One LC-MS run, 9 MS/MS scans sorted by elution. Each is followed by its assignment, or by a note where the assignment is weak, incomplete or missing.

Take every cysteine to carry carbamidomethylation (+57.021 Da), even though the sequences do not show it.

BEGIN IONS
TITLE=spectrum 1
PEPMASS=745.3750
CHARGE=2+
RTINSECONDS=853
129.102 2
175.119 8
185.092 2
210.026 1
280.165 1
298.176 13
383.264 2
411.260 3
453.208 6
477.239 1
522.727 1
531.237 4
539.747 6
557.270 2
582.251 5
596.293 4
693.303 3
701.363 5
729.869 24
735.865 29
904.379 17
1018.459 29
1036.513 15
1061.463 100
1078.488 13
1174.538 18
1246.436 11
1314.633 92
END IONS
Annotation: {"y1 +R": 175.119, "y3 +YD": 453.208, "y4 +E": 582.251, "y8": 1078.488, "y8²⁺": 539.747, "y9²⁺ +I": 596.293, "y11²⁺ +PL": 701.363, "b2 +SP": 185.092, "b3 +L": 298.176, "b4 +I": 411.260, "b11": 1314.633, "y8-NH3": 1061.463, "y8-NH3²⁺": 531.237, "y9-NH3": 1174.538, "b3-H2O": 280.165, "a4": 383.264, "p-H2O²⁺": 735.865}
Ranked matches:
1. SPLIPNREEYDR selected as M+1, 99%
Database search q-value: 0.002
Measured neutral mass: 1488.735 Da (M+1 peak)
Order not shown by the fragments: P5-E8, Y10-D11

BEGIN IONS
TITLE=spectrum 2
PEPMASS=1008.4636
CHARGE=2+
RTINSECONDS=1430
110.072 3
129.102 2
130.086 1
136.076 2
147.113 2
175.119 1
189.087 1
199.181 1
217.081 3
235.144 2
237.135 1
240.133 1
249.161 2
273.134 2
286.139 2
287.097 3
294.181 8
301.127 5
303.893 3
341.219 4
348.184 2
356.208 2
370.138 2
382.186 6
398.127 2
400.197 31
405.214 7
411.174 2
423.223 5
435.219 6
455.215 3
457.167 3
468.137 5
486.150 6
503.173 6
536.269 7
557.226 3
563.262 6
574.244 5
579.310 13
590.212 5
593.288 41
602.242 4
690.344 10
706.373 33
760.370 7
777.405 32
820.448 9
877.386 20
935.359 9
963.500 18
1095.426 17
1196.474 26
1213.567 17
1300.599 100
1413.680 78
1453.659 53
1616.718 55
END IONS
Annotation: nothing assigned
Ranked matches: no peptide assigned
Measured neutral mass: 2014.913 Da

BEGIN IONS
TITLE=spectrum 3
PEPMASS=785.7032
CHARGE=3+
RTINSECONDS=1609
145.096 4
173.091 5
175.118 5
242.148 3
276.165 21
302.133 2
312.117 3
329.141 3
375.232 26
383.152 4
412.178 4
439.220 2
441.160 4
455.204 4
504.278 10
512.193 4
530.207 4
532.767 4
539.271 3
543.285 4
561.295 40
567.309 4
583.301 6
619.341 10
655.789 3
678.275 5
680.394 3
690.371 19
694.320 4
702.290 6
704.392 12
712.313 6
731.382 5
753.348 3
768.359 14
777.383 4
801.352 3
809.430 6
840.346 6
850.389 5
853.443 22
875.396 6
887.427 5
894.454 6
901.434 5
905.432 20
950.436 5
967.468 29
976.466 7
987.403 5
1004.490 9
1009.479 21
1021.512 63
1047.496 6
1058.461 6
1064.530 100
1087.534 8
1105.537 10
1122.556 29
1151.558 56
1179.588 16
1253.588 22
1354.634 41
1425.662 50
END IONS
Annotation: {"y3 +EYK": 439.220, "y4 +K": 567.309, "y5 +L": 680.394, "y6 +E": 809.430, "y8 +PD": 1021.512, "y9 +T": 1122.556, "y10 +M": 1253.588, "y11 +T": 1354.634, "y12 +A": 1425.662, "y13²⁺ +Q": 777.383, "b2 +TA": 173.091, "b3 +E": 302.133, "b7": 702.290, "b8 +V": 801.352, "y8-NH3": 1004.490, "y9-NH3": 1105.537, "y13-H2O²⁺": 768.359, "a2": 145.096, "internal-AAV": 242.148, "internal-PDELK": 583.301}
Ranked matches:
1. TAEEEAAVQATMTPDELKEYK selected as M+1, 98%
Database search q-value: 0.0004
Measured neutral mass: 2354.088 Da (M+1 peak)
Order not shown by the fragments: T1-A2, E4-A7, P14-D15, E19-K21

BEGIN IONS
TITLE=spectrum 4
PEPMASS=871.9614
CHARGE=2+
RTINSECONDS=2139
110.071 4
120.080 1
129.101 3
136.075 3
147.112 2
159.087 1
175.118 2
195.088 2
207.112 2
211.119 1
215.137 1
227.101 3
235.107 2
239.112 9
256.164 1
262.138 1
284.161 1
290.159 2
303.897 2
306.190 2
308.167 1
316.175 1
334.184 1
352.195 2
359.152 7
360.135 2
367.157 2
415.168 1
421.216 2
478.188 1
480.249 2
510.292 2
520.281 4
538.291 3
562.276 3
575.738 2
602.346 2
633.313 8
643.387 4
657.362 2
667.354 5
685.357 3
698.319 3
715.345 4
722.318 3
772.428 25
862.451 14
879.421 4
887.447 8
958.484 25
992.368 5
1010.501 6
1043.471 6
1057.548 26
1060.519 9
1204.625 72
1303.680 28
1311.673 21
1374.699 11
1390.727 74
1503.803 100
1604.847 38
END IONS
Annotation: {"y1 +R": 175.118, "y6": 643.387, "y7 +E": 772.428, "y8 +D": 887.447, "y9 +A": 958.484, "y10 +V": 1057.548, "y11 +F": 1204.625, "y12 +V": 1303.680, "y13 +S": 1390.727, "y14 +I": 1503.803, "y15 +T": 1604.847, "b2 +HT": 239.112, "b3 +I": 352.195, "b5 +SV": 538.291, "b6 +F": 685.357, "b3-H2O": 334.184, "b4-H2O": 421.216, "b5-H2O": 520.281, "b6-H2O": 667.354, "a2": 211.119, "a6": 657.362, "p-H2O²⁺": 862.451, "internal-TI": 215.137, "immonium H": 110.071, "immonium F": 120.080}
Ranked matches:
1. HTISVFVADEAGLLNR selected as M+1, 99%
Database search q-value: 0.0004
Measured neutral mass: 1741.908 Da (M+1 peak)
Order not shown by the fragments: A11-N15

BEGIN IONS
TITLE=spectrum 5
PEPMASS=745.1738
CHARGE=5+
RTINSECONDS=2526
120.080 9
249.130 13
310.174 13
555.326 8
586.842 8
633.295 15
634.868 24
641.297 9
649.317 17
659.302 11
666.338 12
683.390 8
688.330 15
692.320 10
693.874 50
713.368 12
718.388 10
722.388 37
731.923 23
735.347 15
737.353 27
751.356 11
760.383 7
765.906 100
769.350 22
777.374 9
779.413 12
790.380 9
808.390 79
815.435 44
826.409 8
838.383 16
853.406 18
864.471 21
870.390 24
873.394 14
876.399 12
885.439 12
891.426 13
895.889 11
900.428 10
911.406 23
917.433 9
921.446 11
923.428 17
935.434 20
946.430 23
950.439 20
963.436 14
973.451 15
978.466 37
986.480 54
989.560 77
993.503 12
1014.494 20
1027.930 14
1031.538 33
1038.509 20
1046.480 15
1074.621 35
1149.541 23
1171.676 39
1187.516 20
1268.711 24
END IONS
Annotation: {"y2 +YK": 310.174, "y5 +QVE": 666.338, "y6 +I": 779.413, "y8 +PL": 989.560, "y12²⁺": 693.874, "y13²⁺ +G": 722.388, "y14²⁺ +S": 765.906, "y15²⁺ +V": 815.435, "b15²⁺": 946.430, "b17²⁺ +TV": 1046.480, "y5-NH3": 649.317, "immonium F": 120.080}
Ranked matches:
1. FTDDIVKDDM(ox)KHWPFTVVSGPGDKPLIQVEYK selected as M+1, 70%
2. FTDDIVKDDMKHW(ox)PFTVVSGPGDKPLIQVEYK selected as M+1, 15%
Measured neutral mass: 3720.833 Da (M+1 peak)

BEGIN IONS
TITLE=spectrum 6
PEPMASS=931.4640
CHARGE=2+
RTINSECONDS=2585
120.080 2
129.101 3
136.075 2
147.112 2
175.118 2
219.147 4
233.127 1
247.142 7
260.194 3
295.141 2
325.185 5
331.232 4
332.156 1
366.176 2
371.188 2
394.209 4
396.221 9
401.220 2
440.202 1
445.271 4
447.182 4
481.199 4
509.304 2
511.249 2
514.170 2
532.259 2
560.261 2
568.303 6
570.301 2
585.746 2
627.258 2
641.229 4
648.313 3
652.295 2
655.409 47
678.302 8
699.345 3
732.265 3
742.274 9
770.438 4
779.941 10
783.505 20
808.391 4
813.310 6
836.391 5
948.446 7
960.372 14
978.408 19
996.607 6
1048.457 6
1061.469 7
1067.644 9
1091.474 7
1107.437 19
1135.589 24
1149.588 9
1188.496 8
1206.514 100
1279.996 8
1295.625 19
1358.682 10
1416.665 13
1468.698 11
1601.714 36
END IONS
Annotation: {"y1 +K": 147.112, "y2 +I": 260.194, "y3 +A": 331.232, "y4 +N": 445.271, "y6 +PL": 655.409, "y7 +D": 770.438, "y10 +HDL": 1135.589, "y10²⁺": 568.303, "y11 +C": 1295.625, "y11²⁺": 648.313, "b2 +VF": 247.142, "b3 +F": 394.209, "b8": 978.408, "b9 +L": 1091.474, "b10 +D": 1206.514, "b11²⁺ +P": 652.295, "b12 +L": 1416.665, "b14 +NA": 1601.714, "y1-H2O": 129.101, "b10-H2O": 1188.496, "a2": 219.147, "internal-FF": 295.141, "internal-PLN": 325.185, "internal-FFA": 366.176, "internal-PLNA": 396.221, "internal-HDLD": 481.199, "internal-PLNAI": 509.304, "internal-TCHD": 514.170, "immonium F": 120.080}
Ranked matches:
1. VFFATCHDLDPLNAIK selected as M+1, 99%
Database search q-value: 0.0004
Measured neutral mass: 1860.913 Da (M+1 peak)
Order not shown by the fragments: V1-F2, A4-T5, H7-D8

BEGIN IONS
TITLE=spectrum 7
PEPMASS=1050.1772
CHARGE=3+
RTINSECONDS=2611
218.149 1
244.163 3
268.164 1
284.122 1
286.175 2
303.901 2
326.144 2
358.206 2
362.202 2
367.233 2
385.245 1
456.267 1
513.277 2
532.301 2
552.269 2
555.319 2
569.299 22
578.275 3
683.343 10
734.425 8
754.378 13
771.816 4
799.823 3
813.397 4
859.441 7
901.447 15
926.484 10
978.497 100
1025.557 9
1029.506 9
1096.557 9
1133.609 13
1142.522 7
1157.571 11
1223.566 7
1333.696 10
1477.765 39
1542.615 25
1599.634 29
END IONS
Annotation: {"y2 +PK": 244.163, "y3 +N": 358.206, "y5 +PN": 569.299, "y6 +N": 683.343, "y7 +A": 754.378, "y8 +F": 901.447, "y9 +Q": 1029.506, "y10 +Q": 1157.571, "b6": 555.319, "b8 +EE": 813.397, "b9 +L": 926.484, "b10 +V": 1025.557, "b10²⁺": 513.277, "y5-NH3": 552.269, "y22-H2O²⁺": 1223.566, "internal-PDA": 284.122, "internal-NPN": 326.144}
Ranked matches:
1. GAVQKAEELVASTPDAYM(ox)LQQFANPNNPK selected as M+1, 85%
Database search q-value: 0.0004
Measured neutral mass: 3147.510 Da (M+1 peak)
Order not shown by the fragments: G1-A6, A11-L19, P25-N26, P28-K29

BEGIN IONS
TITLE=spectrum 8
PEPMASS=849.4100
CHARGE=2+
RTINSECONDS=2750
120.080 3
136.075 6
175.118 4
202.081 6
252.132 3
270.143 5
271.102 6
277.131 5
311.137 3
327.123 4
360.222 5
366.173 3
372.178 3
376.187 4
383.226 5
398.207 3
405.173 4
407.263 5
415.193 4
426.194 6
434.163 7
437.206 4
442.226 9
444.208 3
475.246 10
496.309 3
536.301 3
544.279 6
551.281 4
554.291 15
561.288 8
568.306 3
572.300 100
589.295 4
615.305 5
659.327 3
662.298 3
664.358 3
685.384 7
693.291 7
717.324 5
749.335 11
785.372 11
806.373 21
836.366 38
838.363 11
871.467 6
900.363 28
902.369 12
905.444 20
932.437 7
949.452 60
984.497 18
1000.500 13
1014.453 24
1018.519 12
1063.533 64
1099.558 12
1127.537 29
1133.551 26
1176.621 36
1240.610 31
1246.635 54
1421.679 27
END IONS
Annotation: {"y1 +R": 175.118, "y6": 693.291, "y7 +L": 806.373, "y8 +V": 905.444, "y9 +L": 1018.519, "y10 +D": 1133.551, "y11 +L": 1246.635, "y11-NH3²⁺": 615.305, "immonium Y": 136.075}
Ranked matches:
1. TGYELDLVLMGQSDR selected as M+1, 99%
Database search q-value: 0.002
Measured neutral mass: 1696.805 Da (M+1 peak)
Order not shown by the fragments: T1-E4, M10-D14

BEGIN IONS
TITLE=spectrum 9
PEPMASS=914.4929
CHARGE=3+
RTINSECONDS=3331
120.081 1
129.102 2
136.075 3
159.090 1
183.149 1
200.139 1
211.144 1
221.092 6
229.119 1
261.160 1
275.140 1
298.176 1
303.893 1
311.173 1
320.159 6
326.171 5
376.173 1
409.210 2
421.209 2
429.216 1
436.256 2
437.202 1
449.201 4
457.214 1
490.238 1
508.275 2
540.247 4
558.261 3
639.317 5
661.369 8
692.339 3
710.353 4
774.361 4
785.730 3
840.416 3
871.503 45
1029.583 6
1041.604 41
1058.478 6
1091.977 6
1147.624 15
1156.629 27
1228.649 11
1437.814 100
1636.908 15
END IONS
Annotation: {"y6": 661.369, "y8 +PI": 871.503, "y8²⁺": 436.256, "y10 +GL": 1041.604, "y11 +N(deam)": 1156.629, "y14 +PLA": 1437.814, "b2 +YG": 221.092, "b3 +V": 320.159, "b4 +E": 449.201, "b7 +PDI": 774.361, "y1-H2O": 129.102, "a4": 421.209, "internal-PL-CO": 183.149, "internal-AK": 200.139, "internal-PL": 211.144, "internal-VE": 229.119, "internal-VEP": 326.171, "immonium Y": 136.075}
Ranked matches:
1. YGVEPDIMTVAKPLAN(deam)GLPIGACLLK, 90%
Measured neutral mass: 2740.457 Da
Order not shown by the fragments: Y1-G2, P5-I7, M8-K12, P13-A15, G17-L18, P19-I20, G21-K26

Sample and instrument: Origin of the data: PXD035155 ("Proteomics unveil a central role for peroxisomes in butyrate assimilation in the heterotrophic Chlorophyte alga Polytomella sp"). Taxon: Polytomella sp. SAG 198.80. Sample details: strain: SAG 198.80; material: cells; medium: HAP medium with acetate (1 gC/L); time: exponential growth phase. Cleaved with trypsin. Instrument for these spectra: Q Exactive HF.